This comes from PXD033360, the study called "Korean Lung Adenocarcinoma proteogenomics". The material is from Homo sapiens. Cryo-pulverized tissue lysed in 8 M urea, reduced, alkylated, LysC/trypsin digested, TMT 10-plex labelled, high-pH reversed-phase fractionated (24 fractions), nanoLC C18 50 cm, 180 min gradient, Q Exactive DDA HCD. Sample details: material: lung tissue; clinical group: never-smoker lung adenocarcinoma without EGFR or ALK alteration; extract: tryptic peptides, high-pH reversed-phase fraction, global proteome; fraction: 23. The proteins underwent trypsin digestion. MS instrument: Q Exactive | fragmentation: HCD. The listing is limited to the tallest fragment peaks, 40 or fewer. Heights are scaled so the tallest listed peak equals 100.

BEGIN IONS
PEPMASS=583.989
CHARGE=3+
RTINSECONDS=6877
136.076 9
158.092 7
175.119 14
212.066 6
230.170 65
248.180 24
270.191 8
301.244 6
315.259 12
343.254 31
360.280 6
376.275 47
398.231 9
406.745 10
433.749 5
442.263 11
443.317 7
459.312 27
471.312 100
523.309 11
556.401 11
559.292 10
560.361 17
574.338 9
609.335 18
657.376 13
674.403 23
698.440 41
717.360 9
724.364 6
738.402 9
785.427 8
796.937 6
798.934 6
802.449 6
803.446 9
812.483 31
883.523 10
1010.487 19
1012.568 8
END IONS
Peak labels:
  230.170 intact tag
  315.259 a1
  343.254 b1
  376.275 y1
  443.317 a2
  459.312 y2-CH4SO
  471.312 b2
  523.309 y2
  556.401 a3
  560.361 y3-CH4SO
  674.403 y4-CH4SO
  698.440 b4
  738.402 y4
  803.446 y5-CH4SO
  812.483 b5
  883.523 b6
  1012.568 b7
Candidate: (tmt)-IQINNAENTM(ox)K(tmt) (almost certain, 99%)
Formula: C68[13C]8H130N18[15N]2O24S; Explained intensity: 67%; Protein match: Laminin subunit alpha-4 (LAMA4, Q16363); Taxon: Homo sapiens; Order not fixed by the main ion series: I3-N4, N8-T9